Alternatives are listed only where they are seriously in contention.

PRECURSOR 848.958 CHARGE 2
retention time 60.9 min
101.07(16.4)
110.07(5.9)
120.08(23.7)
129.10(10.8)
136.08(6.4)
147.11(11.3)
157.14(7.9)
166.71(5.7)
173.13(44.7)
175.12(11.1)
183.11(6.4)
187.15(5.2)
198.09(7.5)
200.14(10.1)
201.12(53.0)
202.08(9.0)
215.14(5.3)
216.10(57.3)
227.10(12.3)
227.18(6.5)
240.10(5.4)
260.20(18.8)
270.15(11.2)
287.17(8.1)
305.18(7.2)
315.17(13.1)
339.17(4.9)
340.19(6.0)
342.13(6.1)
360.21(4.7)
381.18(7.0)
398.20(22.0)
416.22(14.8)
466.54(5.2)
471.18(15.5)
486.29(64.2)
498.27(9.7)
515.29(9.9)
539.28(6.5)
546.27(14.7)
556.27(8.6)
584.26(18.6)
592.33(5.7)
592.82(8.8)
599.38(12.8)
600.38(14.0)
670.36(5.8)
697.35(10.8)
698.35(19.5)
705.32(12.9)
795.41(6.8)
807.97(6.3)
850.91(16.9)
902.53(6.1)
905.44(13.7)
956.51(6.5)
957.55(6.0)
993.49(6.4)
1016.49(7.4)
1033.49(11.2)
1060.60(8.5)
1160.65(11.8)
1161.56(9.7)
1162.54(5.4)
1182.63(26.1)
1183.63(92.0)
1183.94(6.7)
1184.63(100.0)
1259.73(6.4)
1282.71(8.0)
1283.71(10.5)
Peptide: SLSQVPEDEILPELK
Probability correct: 99%
PTMs: none; Formula: C75H125N17O27; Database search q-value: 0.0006; Protein match: Small ribosomal subunit protein uS2m (MRP4, P32902); Residues: 60-74; Taxon: Saccharomyces cerevisiae; Precursor neutral mass: 1695.901 Da; Residues the ladder does not order: S1-L2, S3-Q4, P6-I10, P12-E13
Ion assignments: 101.07 Imm-Q | 129.10 y1-H2O | 147.11 y1 | 173.13 a2 | 183.11 b2-H2O | 201.12 b2 | 260.20 y2 | 270.15 b3-H2O | 315.17 SQV internal | 340.19 LPE internal | 342.13 PED internal | 398.20 b4-H2O | 416.22 b4 | 471.18 PEDE internal | 486.29 y4 | 498.27 b5-NH3 | 515.29 b5 | 584.26 PEDEI internal | 599.38 y5 | 1182.63 y10

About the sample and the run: Material from Saccharomyces cerevisiae was analysed. Enzyme used for proteolysis: trypsin. Fragmentation by HCD.